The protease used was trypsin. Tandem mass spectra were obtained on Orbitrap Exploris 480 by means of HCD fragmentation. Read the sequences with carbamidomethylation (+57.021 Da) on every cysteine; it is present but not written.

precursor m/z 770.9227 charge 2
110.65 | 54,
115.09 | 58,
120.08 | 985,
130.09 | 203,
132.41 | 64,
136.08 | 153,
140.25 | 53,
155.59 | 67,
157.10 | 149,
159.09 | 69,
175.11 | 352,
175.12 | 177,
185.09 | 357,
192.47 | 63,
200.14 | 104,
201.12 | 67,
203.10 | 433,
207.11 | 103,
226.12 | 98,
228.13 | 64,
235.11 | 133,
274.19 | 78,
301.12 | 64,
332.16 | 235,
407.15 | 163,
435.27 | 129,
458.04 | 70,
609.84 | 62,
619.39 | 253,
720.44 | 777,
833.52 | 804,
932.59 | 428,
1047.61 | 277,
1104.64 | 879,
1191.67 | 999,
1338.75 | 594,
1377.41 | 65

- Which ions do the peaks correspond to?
  * 120.08 = Imm-F
* 175.11 = a2
* 175.12 = y1
* 185.09 = b2-H2O
* 203.10 = b2
* 207.11 = internal-FS-CO
* 235.11 = internal-FS
* 332.16 = b3-H2O
* 407.15 = internal-FSGD
* 435.27 = y3
* 619.39 = y5
* 720.44 = y6
* 833.52 = y7
* 932.59 = y8
* 1047.61 = y9
* 1104.64 = y10
* 1191.67 = y11
* 1338.75 = y12

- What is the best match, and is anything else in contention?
  TTFSGDVITALLFR
P(correct): 0.99
Also possible: nothing close

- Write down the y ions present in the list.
  y1, y3, y5, y6, y7, y8, y9, y10, y11 and y12.

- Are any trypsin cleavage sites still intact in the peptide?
  No missed cleavages.

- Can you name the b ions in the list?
  b2.

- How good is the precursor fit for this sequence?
  m/z calculated: 770.9221. Resulting error: +0.7 ppm.